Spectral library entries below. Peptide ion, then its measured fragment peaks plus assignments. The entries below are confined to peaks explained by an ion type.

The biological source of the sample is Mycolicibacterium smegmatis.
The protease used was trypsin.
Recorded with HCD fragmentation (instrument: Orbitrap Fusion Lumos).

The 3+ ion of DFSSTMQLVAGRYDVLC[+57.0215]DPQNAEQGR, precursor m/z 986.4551
232.139 6 y2
235.106 34 a2
263.102 14 b2
332.122 5 b3-H2O
360.197 11 y3
384.232 4 internal VAGR
450.217 15 y8^2
489.242 5 y4
520.203 6 b5-H2O
560.274 7 y5
587.747 7 y10^2
674.319 12 y6
802.375 4 y7
882.401 6 y8-NH3
899.428 100 y8
939.426 20 y16^2
974.944 24 y17^2
1014.456 12 y9
1024.478 18 y18^2
1024.980 25 y18^2 isotope
1081.021 10 y19^2
1136.543 7 y20-NH3^2
1145.052 12 y20^2
1174.489 18 y10
1210.566 7 y21^2
1348.124 7 y24^2
1386.637 8 y12
Est. probability: 0.99